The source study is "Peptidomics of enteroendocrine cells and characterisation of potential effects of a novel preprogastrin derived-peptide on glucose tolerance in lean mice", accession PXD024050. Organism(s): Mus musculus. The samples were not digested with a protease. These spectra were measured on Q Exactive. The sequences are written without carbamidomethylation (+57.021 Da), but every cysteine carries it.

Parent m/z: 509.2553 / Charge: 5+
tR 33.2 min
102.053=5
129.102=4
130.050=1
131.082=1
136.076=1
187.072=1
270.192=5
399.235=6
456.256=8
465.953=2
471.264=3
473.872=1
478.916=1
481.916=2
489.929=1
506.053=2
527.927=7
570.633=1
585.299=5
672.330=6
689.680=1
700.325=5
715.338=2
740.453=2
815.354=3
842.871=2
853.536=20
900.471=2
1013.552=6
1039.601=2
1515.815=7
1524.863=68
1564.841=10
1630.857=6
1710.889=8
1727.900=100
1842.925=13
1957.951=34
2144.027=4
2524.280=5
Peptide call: RLEGEDDPDRSMKLSFRTRAY
Confidence: firm, 99%
Not ruled out: none
Modified residues: none | Chemical formula: C107H172N34O36S | Mass error: +0.3 ppm | Bond coverage: 10 of 20 | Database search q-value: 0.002 | Protein: Chromogranin-A (Chga, P26339) | Species: Mus musculus | Measured neutral mass: 2541.240 Da | Residues whose order the peaks leave open: R1-L2, R10-K13, S15-Y21
Ion assignments: 900.471: y7, 1013.552: y8, 1515.815: y12, 1630.857: y13, 1727.900: y14, 1842.925: y15, 1957.951: y16, 2144.027: y18, 715.338: y18³⁺, 270.192: b2, 399.235: b3, 456.256: b4, 585.299: b5, 700.325: b6, 815.354: b7, 672.330: a6, 187.072: int(EG), 136.076: Y immonium